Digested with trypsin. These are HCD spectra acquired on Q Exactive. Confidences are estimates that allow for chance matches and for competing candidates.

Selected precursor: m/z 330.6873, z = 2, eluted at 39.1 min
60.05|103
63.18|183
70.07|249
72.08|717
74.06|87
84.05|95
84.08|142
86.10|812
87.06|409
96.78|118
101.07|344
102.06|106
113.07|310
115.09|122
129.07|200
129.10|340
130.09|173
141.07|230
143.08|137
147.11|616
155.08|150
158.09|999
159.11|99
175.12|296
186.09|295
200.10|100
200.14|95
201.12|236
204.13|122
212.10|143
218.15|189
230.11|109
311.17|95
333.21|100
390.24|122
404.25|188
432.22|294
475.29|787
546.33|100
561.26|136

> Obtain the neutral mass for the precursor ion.
659.360 Da = 2 × (m/z − 1.00728).

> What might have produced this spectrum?
[+57.0215]-GAAASVK
Confidence: 85%

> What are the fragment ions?
| m/z | ion |
|---|---|
| 60.05 | Imm-S |
| 72.08 | Imm-V |
| 84.08 | Imm-K-NH3 |
| 87.06 | a1 |
| 115.09 | internal AA-CO |
| 129.10 | y1-H2O |
| 130.09 | y1-NH3 |
| 143.08 | internal AA |
| 147.11 | y1 |
| 158.09 | a2 |
| 186.09 | b2 |
| 212.10 | internal AAS-H2O |
| 230.11 | internal AAS |
| 333.21 | y3 |
| 404.25 | y4 |
| 475.29 | y5 |
| 546.33 | y6 |

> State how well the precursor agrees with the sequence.
Theoretical m/z 330.6874; mass error -0.3 ppm.